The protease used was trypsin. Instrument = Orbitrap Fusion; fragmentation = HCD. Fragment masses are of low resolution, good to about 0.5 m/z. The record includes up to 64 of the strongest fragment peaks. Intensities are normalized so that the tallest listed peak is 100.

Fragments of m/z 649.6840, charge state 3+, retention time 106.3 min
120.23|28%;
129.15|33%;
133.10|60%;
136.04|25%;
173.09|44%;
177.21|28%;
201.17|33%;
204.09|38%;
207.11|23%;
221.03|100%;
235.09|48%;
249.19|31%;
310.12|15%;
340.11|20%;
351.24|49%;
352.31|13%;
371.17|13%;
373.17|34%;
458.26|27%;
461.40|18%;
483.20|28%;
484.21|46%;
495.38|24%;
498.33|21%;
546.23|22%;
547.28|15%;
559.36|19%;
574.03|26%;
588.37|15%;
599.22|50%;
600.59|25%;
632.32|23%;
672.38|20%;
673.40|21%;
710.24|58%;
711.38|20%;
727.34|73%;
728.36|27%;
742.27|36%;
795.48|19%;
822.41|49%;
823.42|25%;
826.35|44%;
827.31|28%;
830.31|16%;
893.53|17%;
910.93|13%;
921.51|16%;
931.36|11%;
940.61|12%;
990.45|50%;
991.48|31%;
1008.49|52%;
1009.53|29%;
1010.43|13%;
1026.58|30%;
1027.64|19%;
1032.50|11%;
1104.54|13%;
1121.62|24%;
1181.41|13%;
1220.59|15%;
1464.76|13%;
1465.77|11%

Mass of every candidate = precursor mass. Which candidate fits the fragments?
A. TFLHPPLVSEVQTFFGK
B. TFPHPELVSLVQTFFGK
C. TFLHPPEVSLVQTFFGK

Answer: B (TFPHPELVSLVQTFFGK). A count of matched b and y ions gives 9 for A, 16 for B and 14 for C.

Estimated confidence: confident
Peak assignments:
129.15  y1-H2O
204.09  y2
221.03  a2
249.19  b2
351.24  y3
352.31  y3 isotope
461.40  b8²⁺ or y8-H2O²⁺
483.20  b4
498.33  y4
599.22  y5
727.34  y6
728.36  y6 isotope
822.41  b7
823.42  b7 isotope
826.35  y7
827.31  y7 isotope
921.51  b8 or y8-H2O
990.45  b9-H2O
991.48  b9-H2O isotope
1008.49  b9
1009.53  b9 isotope
1026.58  y9
1027.64  y9 isotope
1121.62  b10
1220.59  b11
1464.76  y13
1465.77  y13 isotope